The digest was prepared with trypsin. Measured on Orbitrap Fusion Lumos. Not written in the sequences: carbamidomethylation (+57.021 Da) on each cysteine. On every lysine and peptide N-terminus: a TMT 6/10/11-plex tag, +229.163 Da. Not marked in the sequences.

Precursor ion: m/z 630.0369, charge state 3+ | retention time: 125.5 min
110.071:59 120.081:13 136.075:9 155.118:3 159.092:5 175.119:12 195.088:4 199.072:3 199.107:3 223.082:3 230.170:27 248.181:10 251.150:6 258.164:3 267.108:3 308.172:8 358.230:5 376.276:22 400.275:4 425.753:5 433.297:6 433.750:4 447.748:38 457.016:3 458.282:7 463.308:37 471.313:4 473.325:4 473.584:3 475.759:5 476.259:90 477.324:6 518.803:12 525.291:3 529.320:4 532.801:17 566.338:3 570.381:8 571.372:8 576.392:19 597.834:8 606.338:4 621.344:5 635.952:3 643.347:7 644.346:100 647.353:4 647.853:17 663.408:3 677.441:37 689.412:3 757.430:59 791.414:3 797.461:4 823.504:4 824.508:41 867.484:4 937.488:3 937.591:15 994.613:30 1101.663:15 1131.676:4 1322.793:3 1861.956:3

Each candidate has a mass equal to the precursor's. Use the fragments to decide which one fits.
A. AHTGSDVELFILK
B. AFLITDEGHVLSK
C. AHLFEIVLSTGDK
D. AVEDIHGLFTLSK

Which one? D, AVEDIHGLFTLSK. In terms of matched b and y ions, the counts are 1 for A, 3 for B, 1 for C and 17 for D.

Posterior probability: 0.99
Interpreted peaks:
- H immonium, 110.071
- F immonium, 120.081
- HG internal, 195.088
- intact tag, 230.170
- IH internal, 251.150
- IHG internal, 308.172
- y(1), 376.276
- b(2), 400.275
- b(6)^2, 447.748
- y(2), 463.308
- b(7)^2, 476.259
- b(3), 529.320
- b(8)^2, 532.801
- y(8)^2, 566.338
- y(3), 576.392
- b(9)^2, 606.338
- b(4), 644.346
- b(10)-H2O^2, 647.853
- y(4), 677.441
- b(5), 757.430
- y(5), 824.508
- y(6), 937.591
- y(7), 994.613
- y(8), 1131.676